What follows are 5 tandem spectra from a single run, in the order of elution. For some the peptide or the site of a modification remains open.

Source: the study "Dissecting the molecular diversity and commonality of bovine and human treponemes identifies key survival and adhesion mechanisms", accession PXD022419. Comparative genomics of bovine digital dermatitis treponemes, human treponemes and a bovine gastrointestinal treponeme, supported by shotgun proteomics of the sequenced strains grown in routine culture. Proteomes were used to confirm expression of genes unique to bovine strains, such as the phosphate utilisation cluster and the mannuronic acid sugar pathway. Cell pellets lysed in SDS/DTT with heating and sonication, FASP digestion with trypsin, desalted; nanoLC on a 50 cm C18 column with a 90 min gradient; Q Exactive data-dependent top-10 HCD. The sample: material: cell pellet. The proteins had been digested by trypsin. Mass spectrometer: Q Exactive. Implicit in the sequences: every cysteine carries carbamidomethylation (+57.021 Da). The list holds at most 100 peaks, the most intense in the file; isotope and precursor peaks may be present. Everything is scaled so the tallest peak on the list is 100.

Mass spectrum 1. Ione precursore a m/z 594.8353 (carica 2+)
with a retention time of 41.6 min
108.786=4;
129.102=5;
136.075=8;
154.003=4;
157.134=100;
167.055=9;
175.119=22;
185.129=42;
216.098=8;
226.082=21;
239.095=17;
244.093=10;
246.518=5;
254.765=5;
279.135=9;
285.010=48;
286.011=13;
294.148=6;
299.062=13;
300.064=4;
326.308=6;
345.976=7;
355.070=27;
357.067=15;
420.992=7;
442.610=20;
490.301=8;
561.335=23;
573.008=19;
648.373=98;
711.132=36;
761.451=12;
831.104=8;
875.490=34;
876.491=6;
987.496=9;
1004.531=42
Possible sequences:
1. AIENLSATTLR | good, 95%
2. ALENLSATTLR | speculative, 5%
These differ only by I and L, which have the same mass.
Elemental formula: C50H89N15O18
Bonds covered: 7 of 10
Observed mass: 1187.656 Da
Explained peaks, taking the likeliest candidate: 175.119 = y1, 490.301 = y4, 561.335 = y5, 648.373 = y6, 761.451 = y7, 875.490 = y8, 1004.531 = y9, 185.129 = b2, 987.496 = y9-17, 157.134 = a2, 216.098 = int EN-28, 226.082 = int EN-18, 244.093 = int EN, 876.491 = y8 13C

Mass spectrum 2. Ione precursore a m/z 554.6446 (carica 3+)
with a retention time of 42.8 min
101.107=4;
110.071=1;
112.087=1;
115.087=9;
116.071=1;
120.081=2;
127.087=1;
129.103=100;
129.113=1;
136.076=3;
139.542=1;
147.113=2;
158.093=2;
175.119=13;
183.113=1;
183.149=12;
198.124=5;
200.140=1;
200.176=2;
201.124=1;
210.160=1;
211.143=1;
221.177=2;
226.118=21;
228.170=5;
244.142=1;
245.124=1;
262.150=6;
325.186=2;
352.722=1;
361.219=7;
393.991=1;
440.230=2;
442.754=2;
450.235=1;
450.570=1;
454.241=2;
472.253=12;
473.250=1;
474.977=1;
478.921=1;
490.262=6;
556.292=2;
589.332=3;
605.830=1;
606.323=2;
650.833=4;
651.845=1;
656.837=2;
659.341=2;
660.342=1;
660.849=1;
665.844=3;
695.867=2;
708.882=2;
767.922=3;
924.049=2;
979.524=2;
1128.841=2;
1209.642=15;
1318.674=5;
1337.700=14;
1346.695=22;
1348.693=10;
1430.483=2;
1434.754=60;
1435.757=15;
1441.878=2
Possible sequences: unassigned
Observed mass: 1660.912 Da

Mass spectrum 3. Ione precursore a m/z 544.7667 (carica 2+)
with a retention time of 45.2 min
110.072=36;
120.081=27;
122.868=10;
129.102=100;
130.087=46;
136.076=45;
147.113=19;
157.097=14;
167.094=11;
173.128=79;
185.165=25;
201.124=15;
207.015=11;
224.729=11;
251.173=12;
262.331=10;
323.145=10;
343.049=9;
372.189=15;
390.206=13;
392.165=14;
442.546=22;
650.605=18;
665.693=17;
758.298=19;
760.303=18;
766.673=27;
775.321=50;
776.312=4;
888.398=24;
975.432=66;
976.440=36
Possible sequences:
1. LSITFDENK and a sodium ion in place of a proton (+21.982 Da), position not fixed by the fragments | good, 90%
Source protein: 5'-Nucleotidase C-terminal domain-containing protein (HMPREF9195_01411, A0AA87NRB0)
Observed mass: 1087.519 Da
Explained peaks: 147.113 = y1, 775.321 = y6, 888.398 = y7, 975.432 = y8, 201.124 = b2, 129.102 = y1-18, 130.087 = y1-17, 372.189 = y3-18, 758.298 = y6-17, 173.128 = a2, 120.081 = imm(F), 976.440 = y8 13C

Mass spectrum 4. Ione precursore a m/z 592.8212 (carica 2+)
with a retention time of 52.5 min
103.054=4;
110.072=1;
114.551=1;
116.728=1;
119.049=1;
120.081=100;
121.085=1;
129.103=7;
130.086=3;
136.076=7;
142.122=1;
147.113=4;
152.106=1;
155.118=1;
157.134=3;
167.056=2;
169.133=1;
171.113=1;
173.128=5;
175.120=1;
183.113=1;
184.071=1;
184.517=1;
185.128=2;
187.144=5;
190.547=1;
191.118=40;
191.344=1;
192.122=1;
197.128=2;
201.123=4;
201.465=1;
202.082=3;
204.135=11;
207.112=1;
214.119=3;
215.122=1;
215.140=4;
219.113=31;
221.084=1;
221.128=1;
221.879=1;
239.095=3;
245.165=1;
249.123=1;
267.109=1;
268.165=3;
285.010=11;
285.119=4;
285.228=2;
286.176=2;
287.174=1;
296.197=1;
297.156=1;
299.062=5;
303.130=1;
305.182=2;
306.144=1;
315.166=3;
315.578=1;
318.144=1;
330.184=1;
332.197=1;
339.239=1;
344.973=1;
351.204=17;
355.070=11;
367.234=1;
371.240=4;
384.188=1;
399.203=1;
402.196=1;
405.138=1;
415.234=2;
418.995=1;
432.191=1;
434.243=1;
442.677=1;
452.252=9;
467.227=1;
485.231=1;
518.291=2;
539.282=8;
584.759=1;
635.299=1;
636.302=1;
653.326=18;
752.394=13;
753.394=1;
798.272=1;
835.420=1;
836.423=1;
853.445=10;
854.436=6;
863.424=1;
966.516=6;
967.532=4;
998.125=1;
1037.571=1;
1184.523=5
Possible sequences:
1. FALTVNSTFGK | firm, 99%
Elemental formula: C55H85N13O16
Bonds covered: 10 of 10
Source protein: Major surface protein (HMPREF9195_00983, A0AA87NTL4)
Observed mass: 1183.628 Da
Explained peaks: 147.113 = y1, 204.135 = y2, 351.204 = y3, 452.252 = y4, 539.282 = y5, 653.326 = y6, 752.394 = y7, 853.445 = y8, 1037.571 = y10, 219.113 = b2, 332.197 = b3, 129.103 = y1-18, 130.086 = y1-17, 434.243 = y4-18, 415.234 = b4-18, 191.118 = a2, 157.134 = int AL-28, 173.128 = int TV-28, 183.113 = int TV-18, 184.071 = int NS-18, 185.128 = int AL, 187.144 = int LT-28, 197.128 = int LT-18, 201.123 = int TV, 202.082 = int NS, 214.119 = int VN, 215.140 = int LT, 221.128 = int TF-28, 249.123 = int TF, 268.165 = int ALT-18, 285.119 = int NST-18, 286.176 = int ALT, 297.156 = int TVN-18, 303.130 = int NST, 306.144 = int TFG, 315.166 = int TVN, 402.196 = int TVNS, 120.081 = imm(F), 121.085 = imm(F) 13C, 192.122 = a2 13C, 215.122 = int VN 13C, 753.394 = y7 13C

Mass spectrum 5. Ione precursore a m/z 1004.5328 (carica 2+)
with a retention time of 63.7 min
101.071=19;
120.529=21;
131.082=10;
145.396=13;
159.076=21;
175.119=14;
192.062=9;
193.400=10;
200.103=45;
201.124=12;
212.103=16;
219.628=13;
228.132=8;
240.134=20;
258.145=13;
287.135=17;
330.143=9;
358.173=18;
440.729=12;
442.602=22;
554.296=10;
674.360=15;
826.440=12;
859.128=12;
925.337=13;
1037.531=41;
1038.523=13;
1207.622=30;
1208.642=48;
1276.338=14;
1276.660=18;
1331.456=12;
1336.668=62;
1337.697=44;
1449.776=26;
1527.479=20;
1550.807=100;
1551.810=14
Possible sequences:
1. ASAQVTIEGLSYITNNGIR with an M+1 precursor | firm, 99%
Elemental formula: C86H143N25O30
Bonds covered: 9 of 18
Source protein: Uncharacterized protein (HMPREF9195_00637, A0AA87NS27)
Observed mass: 2007.051 Da (M+1 peak)
Explained peaks: 175.119 = y1, 674.360 = y6, 1037.531 = y9, 1207.622 = y11, 1336.668 = y12, 1449.776 = y13, 1550.807 = y14, 159.076 = b2, 358.173 = b4, 212.103 = b3-18, 131.082 = a2, 200.103 = int AQ, 201.124 = int VT, 228.132 = int QV, 240.134 = int GLS-18, 258.145 = int GLS, 287.135 = int SAQ, 101.071 = imm(Q), 1551.810 = y14 13C